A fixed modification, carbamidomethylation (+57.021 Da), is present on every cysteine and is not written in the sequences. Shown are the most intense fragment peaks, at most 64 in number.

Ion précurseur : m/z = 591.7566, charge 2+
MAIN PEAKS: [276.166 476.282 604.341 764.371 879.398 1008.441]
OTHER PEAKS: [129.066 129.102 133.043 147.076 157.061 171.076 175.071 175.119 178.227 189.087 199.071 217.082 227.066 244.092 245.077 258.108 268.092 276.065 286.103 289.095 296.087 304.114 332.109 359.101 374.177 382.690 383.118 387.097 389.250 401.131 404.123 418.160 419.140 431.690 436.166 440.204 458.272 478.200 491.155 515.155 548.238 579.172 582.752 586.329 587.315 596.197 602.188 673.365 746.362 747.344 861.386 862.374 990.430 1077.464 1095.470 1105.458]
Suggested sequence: SSEDCQSLTR [99%]
Chemical formula: C44H75N15O21S; Error: +0.3 ppm; Bonds covered: 9 of 9; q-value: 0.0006; Source protein: Receptor tyrosine-protein kinase erbB-2 (ERBB2, P04626); Location: 208-217; Measured neutral mass: 1181.499 Da; Cleavage: one end was not made by the enzyme; Order not shown by the fragments: none
Labelled peaks: 175.119: y1; 276.166: y2; 389.250: y3; 476.282: y4; 604.341: y5; 764.371: y6; 382.690: y6²⁺; 879.398: y7; 440.204: y7²⁺; 1008.441: y8; 1095.470: y9; 548.238: y9²⁺; 175.071: b2; 304.114: b3; 419.140: b4; 579.172: b5; 458.272: y4-H2O; 586.329: y5-H2O; 587.315: y5-NH3; 746.362: y6-H2O; 747.344: y6-NH3; 374.177: y6-NH3²⁺; 861.386: y7-H2O; 862.374: y7-NH3; 431.690: y7-NH3²⁺; 990.430: y8-H2O; 1077.464: y9-H2O; 157.061: b2-H2O; 286.103: b3-H2O; 401.131: b4-H2O; 147.076: a2; 582.752: p-H2O²⁺; 189.087: int(SE-CO); 199.071: int(SE-H2O); 217.082: int(SE); 227.066: int(ED-H2O); 245.077: int(ED); 276.065: int(DC); 289.095: int(CQ); 332.109: int(SED); 404.123: int(DCQ); 491.155: int(DCQS); 133.043: immonium C(cam)

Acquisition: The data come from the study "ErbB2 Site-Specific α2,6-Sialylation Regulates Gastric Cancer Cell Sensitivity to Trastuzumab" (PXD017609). Derived from Homo sapiens. Experimental condition: material: ErbB2 immunoprecipitate, gel band. Peptides were generated by digestion with trypsin. Fragmentation by HCD; spectra measured on Orbitrap Fusion.